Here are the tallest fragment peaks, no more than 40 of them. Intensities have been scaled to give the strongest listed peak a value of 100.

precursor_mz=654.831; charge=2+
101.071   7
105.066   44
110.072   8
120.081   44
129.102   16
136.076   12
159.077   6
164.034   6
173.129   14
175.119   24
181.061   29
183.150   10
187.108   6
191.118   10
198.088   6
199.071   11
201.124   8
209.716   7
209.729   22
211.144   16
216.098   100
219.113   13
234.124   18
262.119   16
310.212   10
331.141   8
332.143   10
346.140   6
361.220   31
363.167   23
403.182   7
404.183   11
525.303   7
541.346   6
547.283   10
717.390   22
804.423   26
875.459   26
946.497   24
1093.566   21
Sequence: SQFAASGLADSVR (near certain)
Matched intensity: 59%; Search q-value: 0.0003; Measured neutral mass: 1307.647 Da; Residues whose order the peaks leave open: S1-Q2, G7-L8, A9-D10, S11-V12
What each peak is: 101.071 [imm Q], 120.081 [imm F], 159.077 [internal AS], 175.119 [y1], 187.108 [internal SV], 191.118 [internal FA-28], 198.088 [b2-18], 199.071 [b2-17], 216.098 [b2], 219.113 [internal FA], 346.140 [b3-17], 361.220 [y3], 363.167 [b3], 547.283 [y5], 717.390 [y7], 804.423 [y8], 875.459 [y9], 946.497 [y10], 1093.566 [y11]

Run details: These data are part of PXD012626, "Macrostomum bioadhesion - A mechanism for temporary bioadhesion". The biological source of the sample is Macrostomum lignano. Experimental condition: strain: DV1. Cleaved with trypsin. Instrument = Q Exactive; fragmentation = HCD.